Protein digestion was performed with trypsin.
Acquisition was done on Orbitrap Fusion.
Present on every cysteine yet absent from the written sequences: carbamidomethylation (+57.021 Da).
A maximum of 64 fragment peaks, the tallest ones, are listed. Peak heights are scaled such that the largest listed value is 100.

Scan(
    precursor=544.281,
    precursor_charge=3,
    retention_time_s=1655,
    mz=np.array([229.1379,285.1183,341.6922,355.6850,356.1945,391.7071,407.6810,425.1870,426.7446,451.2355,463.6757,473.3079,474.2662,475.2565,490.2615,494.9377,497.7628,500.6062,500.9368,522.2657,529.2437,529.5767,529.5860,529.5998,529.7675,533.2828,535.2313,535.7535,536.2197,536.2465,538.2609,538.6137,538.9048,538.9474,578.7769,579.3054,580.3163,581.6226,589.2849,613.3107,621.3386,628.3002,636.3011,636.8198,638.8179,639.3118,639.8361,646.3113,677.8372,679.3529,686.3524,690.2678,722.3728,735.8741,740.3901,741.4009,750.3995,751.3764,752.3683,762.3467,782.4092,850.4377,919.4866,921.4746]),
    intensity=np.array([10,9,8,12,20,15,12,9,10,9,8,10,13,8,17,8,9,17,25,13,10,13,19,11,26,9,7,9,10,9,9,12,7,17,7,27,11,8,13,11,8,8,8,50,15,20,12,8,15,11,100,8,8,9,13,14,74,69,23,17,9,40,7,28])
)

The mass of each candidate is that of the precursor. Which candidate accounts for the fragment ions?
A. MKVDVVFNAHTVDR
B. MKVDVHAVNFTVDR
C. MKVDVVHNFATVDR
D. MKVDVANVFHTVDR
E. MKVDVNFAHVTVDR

Candidate B, MKVDVHAVNFTVDR.

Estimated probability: 99%
Ions assigned: [(686.3524, "y12(2+)"), (750.3995, "y13(2+)"), (751.3764, "y6"), (636.8198, "y11(2+)"), (850.4377, "y7"), (921.4746, "y8"), (579.3054, "y10(2+)"), (529.7675, "y9(2+)"), (490.2615, "y4"), (538.9474, "prec-17(3+) iso1"), (677.8372, "y12-17(2+)"), (741.4009, "y13-18(2+)"), (355.6850, "b6(2+)"), (538.6137, "prec-17(3+)"), (613.3107, "b11-17(2+)"), (497.7628, "b9(2+)"), (628.3002, "y11-17(2+)")]